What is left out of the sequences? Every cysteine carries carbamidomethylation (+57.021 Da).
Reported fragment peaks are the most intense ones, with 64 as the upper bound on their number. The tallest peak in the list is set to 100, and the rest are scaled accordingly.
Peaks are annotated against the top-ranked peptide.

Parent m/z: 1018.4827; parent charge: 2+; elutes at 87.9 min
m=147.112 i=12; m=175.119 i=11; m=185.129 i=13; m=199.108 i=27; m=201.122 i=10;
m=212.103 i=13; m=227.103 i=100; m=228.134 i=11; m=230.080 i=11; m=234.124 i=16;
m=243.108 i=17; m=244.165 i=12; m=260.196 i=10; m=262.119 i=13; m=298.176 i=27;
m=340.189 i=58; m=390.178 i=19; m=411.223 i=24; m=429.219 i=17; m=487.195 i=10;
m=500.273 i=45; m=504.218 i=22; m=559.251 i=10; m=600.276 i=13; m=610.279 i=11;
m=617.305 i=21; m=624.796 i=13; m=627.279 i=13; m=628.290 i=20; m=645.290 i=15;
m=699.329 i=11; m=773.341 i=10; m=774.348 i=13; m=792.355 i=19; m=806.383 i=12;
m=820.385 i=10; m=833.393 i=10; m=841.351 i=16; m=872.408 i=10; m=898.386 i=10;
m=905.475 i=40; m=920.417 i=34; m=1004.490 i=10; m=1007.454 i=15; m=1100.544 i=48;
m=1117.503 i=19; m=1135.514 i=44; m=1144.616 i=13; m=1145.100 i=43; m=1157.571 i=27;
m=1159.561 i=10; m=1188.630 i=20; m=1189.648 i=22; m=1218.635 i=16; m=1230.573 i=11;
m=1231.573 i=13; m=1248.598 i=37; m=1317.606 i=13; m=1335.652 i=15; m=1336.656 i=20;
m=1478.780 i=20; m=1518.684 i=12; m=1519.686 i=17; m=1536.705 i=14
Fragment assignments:
| m/z | ion |
|---|---|
| 298.18 | b3 |
| 340.19 | internal PEL |
| 411.22 | internal PELA |
| 429.22 | b4 |
| 500.27 | y5 |
| 627.28 | b6-H2O |
| 645.29 | b6 |
| 774.35 | b7-H2O |
| 792.36 | b7 |
| 920.42 | b8 |
| 1007.45 | b9 |
| 1117.50 | b10-H2O |
| 1135.51 | b10 |
| 1230.57 | b11-H2O |
| 1231.57 | b11-NH3 |
| 1248.60 | b11 |
| 1317.61 | b12-H2O |
| 1518.68 | b14-H2O |
| 1519.69 | b14-NH3 |
| 1536.71 | b14 |
Peptide: SPLMSEFQSQISSNPELAA (99%)
Mods: none
Chemical formula: C87H138N22O32S
Calculated mass: 2034.9568 Da
Intensity explained: 36%
Backbone bonds with an ion: 9 of 18
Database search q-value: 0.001
Protein match: Cullin-associated NEDD8-dissociated protein 1 (CAND1, Q86VP6)
Protein's organism: Homo sapiens
Measured neutral mass: 2034.951 Da

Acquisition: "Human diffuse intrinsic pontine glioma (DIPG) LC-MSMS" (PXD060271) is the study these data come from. The sample originates from Homo sapiens. The study examines how H3.3K27M oncohistones drive CREB5/ID1 expression to sustain stem-like states in diffuse intrinsic pontine glioma (DIPG) cells, and how CREB5 works with the chromatin remodeler BRG1. This dataset is an anti-Flag immunoprecipitation mass spectrometry experiment in DIPG cells, comparing a Flag-tagged bait with an empty vector control. The sample: material: cells; extract: anti-Flag immunoprecipitation. Peptides were produced with trypsin as the protease. Data were collected with HCD fragmentation on Q Exactive HF.